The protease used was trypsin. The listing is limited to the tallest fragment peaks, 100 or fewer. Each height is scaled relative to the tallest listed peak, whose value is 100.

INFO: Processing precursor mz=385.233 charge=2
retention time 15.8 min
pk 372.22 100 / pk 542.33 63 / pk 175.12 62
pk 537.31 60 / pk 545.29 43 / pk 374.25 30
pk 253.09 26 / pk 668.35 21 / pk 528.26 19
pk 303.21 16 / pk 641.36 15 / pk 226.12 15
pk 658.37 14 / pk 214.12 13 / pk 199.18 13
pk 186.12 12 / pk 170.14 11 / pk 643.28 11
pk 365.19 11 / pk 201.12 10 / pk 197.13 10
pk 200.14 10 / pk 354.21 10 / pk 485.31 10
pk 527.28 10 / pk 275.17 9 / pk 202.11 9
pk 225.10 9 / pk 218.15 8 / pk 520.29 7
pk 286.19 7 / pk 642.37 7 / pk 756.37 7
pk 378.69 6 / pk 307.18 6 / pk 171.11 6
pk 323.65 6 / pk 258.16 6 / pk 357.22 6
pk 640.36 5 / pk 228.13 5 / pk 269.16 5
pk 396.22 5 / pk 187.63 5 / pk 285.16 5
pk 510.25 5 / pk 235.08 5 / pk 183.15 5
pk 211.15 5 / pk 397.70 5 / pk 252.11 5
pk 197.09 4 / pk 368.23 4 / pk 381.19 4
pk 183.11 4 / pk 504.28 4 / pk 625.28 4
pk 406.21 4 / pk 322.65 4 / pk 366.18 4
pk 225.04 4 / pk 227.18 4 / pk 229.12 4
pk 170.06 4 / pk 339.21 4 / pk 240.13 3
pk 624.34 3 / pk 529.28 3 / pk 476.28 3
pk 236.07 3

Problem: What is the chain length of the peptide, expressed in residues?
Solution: A total of 9 residues.

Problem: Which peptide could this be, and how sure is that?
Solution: {"GGLGLPGAK": 0.99}

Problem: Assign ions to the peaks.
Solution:
200.14  a3
201.12  y2-17
218.15  y2
226.12  int PGA
228.13  b3
275.17  y3
285.16  b4
354.21  y4-18
372.22  y4
485.31  y5
542.33  y6
Likely co-fragmented peptide: LDHKFDLMYAKR, charge 4, m/z 384.96; its peaks: y1 175.12, b2 229.12, y2 303.21, b3 366.18, y3 374.25, y4 537.31, y5 668.35, b6 756.37